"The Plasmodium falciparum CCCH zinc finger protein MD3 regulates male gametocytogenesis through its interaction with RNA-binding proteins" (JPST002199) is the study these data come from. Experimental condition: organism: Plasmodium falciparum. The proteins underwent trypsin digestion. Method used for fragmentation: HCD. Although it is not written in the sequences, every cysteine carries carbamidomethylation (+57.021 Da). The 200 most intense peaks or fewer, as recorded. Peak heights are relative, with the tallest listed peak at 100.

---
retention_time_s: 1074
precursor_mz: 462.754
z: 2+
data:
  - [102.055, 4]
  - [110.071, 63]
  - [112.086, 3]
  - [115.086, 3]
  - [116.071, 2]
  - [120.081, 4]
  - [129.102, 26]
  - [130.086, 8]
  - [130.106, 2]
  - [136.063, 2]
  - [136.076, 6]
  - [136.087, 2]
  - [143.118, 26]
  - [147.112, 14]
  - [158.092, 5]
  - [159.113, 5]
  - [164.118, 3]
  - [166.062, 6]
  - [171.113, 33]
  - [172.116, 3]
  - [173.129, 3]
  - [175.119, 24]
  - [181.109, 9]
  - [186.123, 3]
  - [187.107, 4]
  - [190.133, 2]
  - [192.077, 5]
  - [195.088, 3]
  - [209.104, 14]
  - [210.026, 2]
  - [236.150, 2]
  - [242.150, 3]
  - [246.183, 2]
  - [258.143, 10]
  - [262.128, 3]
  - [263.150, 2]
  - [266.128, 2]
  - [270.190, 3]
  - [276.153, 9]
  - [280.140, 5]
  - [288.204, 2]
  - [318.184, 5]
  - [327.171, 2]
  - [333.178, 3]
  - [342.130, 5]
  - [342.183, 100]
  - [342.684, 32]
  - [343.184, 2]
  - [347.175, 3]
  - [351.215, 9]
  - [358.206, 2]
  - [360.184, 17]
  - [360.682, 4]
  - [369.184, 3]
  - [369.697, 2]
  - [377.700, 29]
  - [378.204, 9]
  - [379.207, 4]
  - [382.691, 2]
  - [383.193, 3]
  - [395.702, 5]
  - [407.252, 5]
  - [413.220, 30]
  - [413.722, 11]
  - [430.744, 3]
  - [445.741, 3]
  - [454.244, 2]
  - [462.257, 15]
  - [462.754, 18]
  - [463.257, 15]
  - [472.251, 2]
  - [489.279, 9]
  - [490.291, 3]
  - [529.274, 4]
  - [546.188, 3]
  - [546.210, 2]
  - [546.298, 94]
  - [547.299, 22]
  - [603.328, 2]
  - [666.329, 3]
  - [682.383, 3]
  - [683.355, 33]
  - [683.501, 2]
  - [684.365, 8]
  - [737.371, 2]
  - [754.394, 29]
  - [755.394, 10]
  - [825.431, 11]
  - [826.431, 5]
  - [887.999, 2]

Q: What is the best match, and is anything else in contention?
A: VAAHGNSLR (almost certain)

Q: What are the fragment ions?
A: 175.119 (y1), 288.204 (y2), 489.279 (y4), 546.298 (y5), 683.355 (y6), 342.183 (y6++), 754.394 (y7), 377.700 (y7++), 825.431 (y8), 413.220 (y8++), 171.113 (b2), 242.150 (b3), 158.092 (y1-NH3), 270.190 (y2-H2O), 358.206 (y3-NH3), 472.251 (y4-NH3), 529.274 (y5-NH3), 666.329 (y6-NH3), 333.178 (y6-H2O++), 737.371 (y7-NH3), 369.184 (y7-NH3++), 143.118 (a2), 454.244 (prec-NH3++), 462.754 (prec++), 181.109 (internal-AH-CO), 195.088 (internal-HG), 209.104 (internal-AH), 280.140 (internal-AAH), 110.071 (Imm-H), 112.086 (Imm-R-NH3), 172.116 (b2 M+1), 342.684 (y6++ M+1), 343.184 (y6++ M+2), 378.204 (y7++ M+1), 413.722 (y8++ M+1), 463.257 (prec++ M+1), 547.299 (y5 M+1), 684.365 (y6 M+1), 755.394 (y7 M+1), 826.431 (y8 M+1)

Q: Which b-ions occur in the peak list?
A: b2 and b3.

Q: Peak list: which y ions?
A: y1, y2, y4, y5, y6, y7 and y8.

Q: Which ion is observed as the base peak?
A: The m/z 342.183 peak is y6++, meaning the last 6 residues (HGNSLR), charge 2+.

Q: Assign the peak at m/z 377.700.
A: m/z 377.700 is y7++: the last 7 residues (AHGNSLR), charge 2+.